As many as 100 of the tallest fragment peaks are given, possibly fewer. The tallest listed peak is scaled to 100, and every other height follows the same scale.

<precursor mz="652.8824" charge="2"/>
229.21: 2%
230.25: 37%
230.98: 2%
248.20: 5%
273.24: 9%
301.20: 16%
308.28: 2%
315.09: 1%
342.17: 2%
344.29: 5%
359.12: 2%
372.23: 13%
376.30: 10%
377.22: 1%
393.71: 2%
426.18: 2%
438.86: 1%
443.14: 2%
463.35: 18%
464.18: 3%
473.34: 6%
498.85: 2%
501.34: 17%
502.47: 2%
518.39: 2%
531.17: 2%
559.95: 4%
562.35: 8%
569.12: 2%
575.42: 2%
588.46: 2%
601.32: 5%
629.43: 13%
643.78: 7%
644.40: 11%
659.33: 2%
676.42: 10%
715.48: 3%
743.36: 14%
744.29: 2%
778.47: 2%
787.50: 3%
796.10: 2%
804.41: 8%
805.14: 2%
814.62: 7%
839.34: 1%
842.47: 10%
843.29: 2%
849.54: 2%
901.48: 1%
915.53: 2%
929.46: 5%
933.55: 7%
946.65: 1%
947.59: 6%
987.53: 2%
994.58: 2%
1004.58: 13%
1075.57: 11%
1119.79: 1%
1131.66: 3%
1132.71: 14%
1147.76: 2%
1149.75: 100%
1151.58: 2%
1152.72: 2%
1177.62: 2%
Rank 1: (tmt)-AAEQNVSK(tmt)
Confidence in the match: firm, 99%
Modified residues: a TMT 6/10/11-plex tag on the N-terminus and a TMT 6/10/11-plex tag on K8 | Elemental formula: C50[13C]8H99N13[15N]2O18 | Theoretical neutral mass: 1303.7502 Da | Error: +0.1 ppm | Explained intensity: 44% | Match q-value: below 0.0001 | Residues whose order the peaks leave open: none
Labelled peaks: 273.24 a1, 301.20 b1, 344.29 a2, 372.23 b2, 376.30 y1, 377.22 y1 M+1, 463.35 y2, 464.18 y2 M+1, 473.34 a3, 501.34 b3, 502.47 b3 M+1, 562.35 y3, 601.32 a4, 629.43 b4, 659.33 y4-NH3, 676.42 y4, 715.48 a5, 743.36 b5, 744.29 b5 M+1, 787.50 y5-NH3, 804.41 y5, 842.47 b6, 843.29 b6 M+1, 929.46 b7, 933.55 y6, 1004.58 y7

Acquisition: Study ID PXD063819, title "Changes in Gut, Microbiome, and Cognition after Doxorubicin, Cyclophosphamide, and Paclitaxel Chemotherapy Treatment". Origin (species): Mus musculus. Mice were treated with chemotherapy (doxorubicin, cyclophosphamide and paclitaxel) to relate intestinal inflammation, gut microbiome changes and cognitive changes. Proteins were quantified in one TMT multiplex combining treated and control samples, split into basic-pH super-fractions. Proteins were subjected to digestion with trypsin. The data come from Orbitrap Eclipse. Fragments were measured at unit resolution, so match them within 0.5 m/z.